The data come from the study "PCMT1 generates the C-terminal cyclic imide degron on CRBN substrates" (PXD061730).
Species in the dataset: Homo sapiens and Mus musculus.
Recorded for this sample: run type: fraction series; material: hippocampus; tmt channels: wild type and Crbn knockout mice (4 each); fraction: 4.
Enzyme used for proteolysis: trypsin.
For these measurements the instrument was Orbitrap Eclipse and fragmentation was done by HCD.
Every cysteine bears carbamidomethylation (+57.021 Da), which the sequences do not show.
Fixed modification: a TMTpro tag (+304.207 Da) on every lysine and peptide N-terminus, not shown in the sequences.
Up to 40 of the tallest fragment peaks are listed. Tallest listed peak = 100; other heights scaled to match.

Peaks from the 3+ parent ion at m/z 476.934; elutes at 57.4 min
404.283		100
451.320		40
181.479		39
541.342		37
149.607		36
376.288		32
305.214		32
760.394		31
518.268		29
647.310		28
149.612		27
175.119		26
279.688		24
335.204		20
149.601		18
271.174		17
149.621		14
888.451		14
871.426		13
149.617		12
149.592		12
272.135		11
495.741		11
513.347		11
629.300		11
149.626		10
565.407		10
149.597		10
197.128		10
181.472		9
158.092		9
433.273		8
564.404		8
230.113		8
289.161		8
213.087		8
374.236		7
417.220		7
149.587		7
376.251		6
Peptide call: VHQLETQNR
Conf.: very high, 99%
Calculated mass: 1427.7806 Da | Matched intensity: 58% | Backbone bonds with an ion: 8 of 8 | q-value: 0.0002
Fragment assignments:
- y1, 175.119
- y2, 289.161
- y3, 417.220
- y4, 518.268
- y5, 647.310
- y6, 760.394
- y7, 888.451
- b1, 404.283
- b2, 541.342
- b2++, 271.174
- b3++, 335.204
- y1-NH3, 158.092
- y2-NH3, 272.135
- y5-H2O, 629.300
- y7-NH3, 871.426
- a1, 376.288
- a2, 513.347
- internal TQ, 230.113
- intact tag, 305.214